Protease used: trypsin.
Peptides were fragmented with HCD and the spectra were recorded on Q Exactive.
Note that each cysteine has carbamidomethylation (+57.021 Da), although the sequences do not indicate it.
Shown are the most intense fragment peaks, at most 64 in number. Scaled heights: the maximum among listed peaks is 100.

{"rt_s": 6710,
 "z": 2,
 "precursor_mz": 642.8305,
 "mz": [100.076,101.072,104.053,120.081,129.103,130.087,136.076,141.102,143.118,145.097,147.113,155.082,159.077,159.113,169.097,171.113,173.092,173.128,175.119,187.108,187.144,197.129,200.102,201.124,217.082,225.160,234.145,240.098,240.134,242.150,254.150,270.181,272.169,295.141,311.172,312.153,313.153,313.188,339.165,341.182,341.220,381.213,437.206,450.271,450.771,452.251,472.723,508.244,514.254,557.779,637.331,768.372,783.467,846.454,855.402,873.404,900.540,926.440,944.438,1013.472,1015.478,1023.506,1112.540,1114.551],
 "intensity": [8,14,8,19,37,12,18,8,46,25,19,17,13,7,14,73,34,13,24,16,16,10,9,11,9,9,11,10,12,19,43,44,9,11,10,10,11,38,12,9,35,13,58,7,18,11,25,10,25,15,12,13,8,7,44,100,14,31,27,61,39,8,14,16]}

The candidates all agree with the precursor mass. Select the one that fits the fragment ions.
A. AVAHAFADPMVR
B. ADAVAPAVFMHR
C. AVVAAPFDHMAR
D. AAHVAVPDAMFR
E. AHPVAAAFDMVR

C: AVVAAPFDHMAR.

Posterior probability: 0.99
Ion assignments:
104.053	immonium M
120.081	immonium F
141.102	internal AP-CO
143.118	a2+
169.097	internal AP
171.113	b2+
175.119	y1+
240.134	internal AAP
242.150	internal VAA
270.181	b3+
341.220	b4+
437.206	y7++
472.723	y8++
508.244	y9++
514.254	y4+
557.779	y10++
855.402	y7-H2O+
873.404	y7+
926.440	y8-H2O+
944.438	y8+
1015.478	y9+
1114.551	y10+